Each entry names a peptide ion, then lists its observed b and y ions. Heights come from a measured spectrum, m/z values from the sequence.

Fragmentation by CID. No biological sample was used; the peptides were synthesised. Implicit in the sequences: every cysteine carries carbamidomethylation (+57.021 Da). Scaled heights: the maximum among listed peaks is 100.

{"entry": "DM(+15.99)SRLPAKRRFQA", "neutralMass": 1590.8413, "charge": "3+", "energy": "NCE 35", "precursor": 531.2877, "msms": {"218.1135": [4.2, "y2"], "261.1452": [1.6, "y4 2+"], "263.0696": [9.2, "b2"], "310.1471": [3.2, "b5 2+"], "339.1957": [7.4, "y5 2+"], "350.1017": [0.9, "b3"], "365.1819": [3.0, "y3"], "394.1920": [2.7, "b7 2+"], "403.2432": [4.9, "y6 2+"], "438.7617": [19.5, "y7 2+"], "458.2395": [24.9, "b8 2+"], "487.2881": [100.0, "y8 2+"], "506.2028": [20.3, "b4"], "536.2900": [2.4, "b9 2+"], "543.8302": [7.7, "y9 2+"], "614.3406": [14.6, "b10 2+"], "619.2868": [23.9, "b5"], "621.8807": [39.2, "y10 2+"], "665.3967": [3.9, "y11 2+"], "677.3842": [8.0, "y5"], "716.3396": [20.5, "b6"], "751.9041": [23.0, "b12 2+"], "787.3767": [2.6, "b7"], "805.4791": [1.0, "y6"], "876.5162": [12.3, "y7"], "915.4717": [5.6, "b8"], "973.5690": [3.0, "y8"]}}

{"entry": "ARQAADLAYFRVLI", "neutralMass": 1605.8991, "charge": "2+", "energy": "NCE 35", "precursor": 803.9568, "msms": {"228.1455": [0.6, "b2"], "245.1860": [0.9, "y2"], "344.2544": [0.4, "y3"], "356.2041": [1.9, "b3"], "363.6983": [0.4, "b7 2+"], "399.2169": [2.0, "b8 2+"], "427.2412": [1.9, "b4"], "441.2658": [1.3, "y7 2+"], "480.7485": [0.8, "b9 2+"], "498.2783": [4.3, "b5"], "500.3555": [5.5, "y4"], "554.2827": [1.2, "b10 2+"], "555.3213": [0.7, "y9 2+"], "590.8398": [1.0, "y10 2+"], "613.3052": [92.2, "b6"], "626.3585": [0.9, "y11 2+"], "632.3333": [28.4, "b11 2+"], "647.4239": [5.3, "y5"], "681.8675": [8.4, "b12 2+"], "690.3877": [6.1, "y12 2+"], "726.3893": [5.6, "b7"], "738.4095": [21.2, "b13 2+"], "768.4383": [7.2, "y13 2+"], "797.4265": [5.0, "b8"], "810.4872": [3.9, "y6"], "881.5244": [16.4, "y7"], "960.4897": [10.8, "b9"], "994.6084": [100.0, "y8"], "1107.5582": [3.7, "b10"], "1109.6354": [7.6, "y9"], "1180.6725": [5.8, "y10"], "1251.7096": [5.6, "y11"], "1263.6593": [0.7, "b11"], "1362.7277": [4.2, "b12"], "1379.7682": [7.8, "y12"], "1475.8118": [0.1, "b13"]}}

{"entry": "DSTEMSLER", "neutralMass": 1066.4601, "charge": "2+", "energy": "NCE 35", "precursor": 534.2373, "msms": {"175.1190": [18.1, "y1"], "203.0663": [8.6, "b2"], "304.1139": [28.2, "b3"], "304.1616": [28.2, "y2"], "318.1627": [1.5, "y5 2+"], "382.6840": [1.7, "y6 2+"], "417.2456": [29.8, "y3"], "433.1565": [65.6, "b4"], "433.2078": [65.6, "y7 2+"], "504.2776": [85.7, "y4"], "564.1970": [27.1, "b5"], "635.3181": [100.0, "y5"], "651.2290": [15.3, "b6"], "764.3131": [62.4, "b7"], "764.3607": [62.4, "y6"], "865.4084": [39.6, "y7"], "893.3557": [11.4, "b8"], "952.4404": [0.1, "y8"]}}

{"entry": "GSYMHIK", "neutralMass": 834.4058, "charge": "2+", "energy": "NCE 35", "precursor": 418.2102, "msms": {"145.0608": [12.1, "b2"], "147.1128": [19.4, "y1"], "260.1969": [33.3, "y2"], "288.6154": [3.4, "b5 2+"], "308.1241": [13.8, "b3"], "345.1574": [6.7, "b6 2+"], "346.1834": [100.0, "y5 2+"], "389.6995": [38.7, "y6 2+"], "397.2558": [32.6, "y3"], "439.1646": [4.9, "b4"], "528.2963": [73.1, "y4"], "576.2235": [31.4, "b5"], "689.3076": [47.3, "b6"], "691.3596": [67.5, "y5"]}}

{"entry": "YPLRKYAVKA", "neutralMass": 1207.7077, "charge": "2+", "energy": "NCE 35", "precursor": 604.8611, "msms": {"218.1499": [4.9, "y2"], "261.1234": [1.1, "b2"], "276.1630": [0.1, "y5 2+"], "317.2183": [1.7, "y3"], "340.2105": [0.1, "y6 2+"], "374.2074": [0.7, "b3"], "388.2554": [1.8, "y4"], "411.2371": [1.0, "b6 2+"], "418.2610": [0.6, "y7 2+"], "446.7556": [1.3, "b7 2+"], "474.8031": [1.6, "y8 2+"], "496.2898": [18.0, "b8 2+"], "523.3295": [7.0, "y9 2+"], "530.3085": [2.0, "b4"], "551.3188": [13.2, "y5"], "560.3373": [100.0, "b9 2+"], "658.4035": [3.6, "b5"], "679.4138": [1.0, "y6"], "821.4669": [5.1, "b6"], "835.5148": [1.1, "y7"], "892.5040": [9.8, "b7"], "948.5989": [1.3, "y8"], "991.5724": [41.7, "b8"], "1045.6517": [0.5, "y9"], "1119.6674": [0.1, "b9"]}}

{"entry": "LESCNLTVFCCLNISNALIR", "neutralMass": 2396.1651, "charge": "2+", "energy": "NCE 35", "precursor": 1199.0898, "msms": {"401.2871": [5.8, "y3"], "472.3242": [6.8, "y4"], "490.1966": [1.0, "b4"], "586.3671": [11.7, "y5"], "587.3240": [9.5, "y10 2+"], "604.2396": [3.2, "b5"], "667.3394": [1.0, "y11 2+"], "673.3992": [68.2, "y6"], "717.3236": [7.5, "b6"], "786.4832": [18.7, "y7"], "790.4078": [0.9, "y13 2+"], "818.3713": [3.2, "b7"], "897.4737": [1.7, "y15 2+"], "900.5261": [69.9, "y8"], "917.4397": [18.8, "b8"], "954.4951": [2.7, "y16 2+"], "1013.6102": [15.6, "y9"], "1034.5105": [4.6, "y17 2+"], "1064.5081": [15.5, "b9"], "1078.0265": [2.8, "y18 2+"], "1142.5477": [1.8, "y19 2+"], "1173.6409": [23.9, "y10"], "1224.5387": [1.4, "b10"], "1333.6715": [43.8, "y11"], "1384.5695": [1.8, "b11"], "1480.7399": [100.0, "y12"], "1497.6534": [5.6, "b12"], "1579.8083": [19.4, "y13"], "1611.6964": [2.6, "b13"], "1680.8560": [19.1, "y14"], "1724.7805": [10.2, "b14"], "1793.9401": [2.9, "y15"], "1811.8125": [1.8, "b15"], "1907.9830": [1.3, "y16"], "1925.8555": [0.6, "b16"], "1996.8926": [1.1, "b17"]}}

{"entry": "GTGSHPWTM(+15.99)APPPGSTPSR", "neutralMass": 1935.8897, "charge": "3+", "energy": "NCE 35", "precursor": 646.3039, "msms": {"216.0979": [0.1, "b3"], "262.1510": [1.0, "y2"], "269.1244": [0.1, "b6 2+"], "274.1454": [0.1, "y5 2+"], "303.1299": [0.1, "b4"], "351.1825": [2.8, "y7 2+"], "359.2037": [1.0, "y3"], "362.1641": [0.1, "b7 2+"], "399.7089": [5.2, "y8 2+"], "440.1888": [1.6, "b5"], "448.2352": [100.0, "y9 2+"], "460.2514": [0.8, "y4"], "483.7538": [5.1, "y10 2+"], "486.2056": [1.7, "b9 2+"], "521.7242": [12.9, "b10 2+"], "537.2416": [1.0, "b6"], "547.2834": [2.5, "y5"], "557.2715": [3.1, "y11 2+"], "570.2505": [19.3, "b11 2+"], "618.7770": [13.7, "b12 2+"], "667.3033": [0.3, "b13 2+"], "695.8141": [1.2, "b14 2+"], "701.3577": [9.8, "y7"], "723.3209": [0.6, "b7"], "739.3301": [0.8, "b15 2+"], "749.3614": [2.0, "y14 2+"], "789.8539": [4.3, "b16 2+"], "798.4105": [16.6, "y8"], "817.8908": [0.4, "y15 2+"], "824.3686": [0.9, "b8"], "838.3803": [0.3, "b17 2+"], "881.8963": [0.5, "b18 2+"], "889.9176": [1.0, "y17 2+"], "895.4632": [11.0, "y9"], "940.4414": [0.5, "y18 2+"], "966.5003": [1.6, "y10"], "971.4040": [1.8, "b9"], "1042.4410": [28.8, "b10"], "1113.5358": [0.4, "y11"], "1139.4939": [1.2, "b11"], "1477.6528": [0.1, "b15"]}}

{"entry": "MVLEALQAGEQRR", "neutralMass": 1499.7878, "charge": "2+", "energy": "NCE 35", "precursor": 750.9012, "msms": {"231.1162": [8.1, "b2"], "331.2201": [3.8, "y2"], "344.2002": [11.4, "b3"], "422.7228": [5.9, "y7 2+"], "459.2786": [40.3, "y3"], "473.2428": [11.7, "b4"], "479.2649": [6.4, "y8 2+"], "514.7834": [100.0, "y9 2+"], "544.2800": [17.8, "b5"], "579.3047": [9.2, "y10 2+"], "588.3212": [4.3, "y4"], "635.8467": [18.8, "y11 2+"], "645.3427": [8.9, "y5"], "657.3640": [21.7, "b6"], "685.3810": [10.8, "y12 2+"], "716.3798": [18.1, "y6"], "785.4226": [14.6, "b7"], "844.4384": [6.4, "y7"], "856.4597": [10.0, "b8"], "913.4811": [6.4, "b9"], "957.5225": [7.6, "y8"], "1028.5596": [4.9, "y9"], "1042.5238": [8.8, "b10"], "1157.6022": [3.8, "y10"], "1170.5823": [1.6, "b11"], "1270.6863": [2.4, "y11"], "1326.6835": [30.8, "b12"], "1369.7546": [0.4, "y12"]}}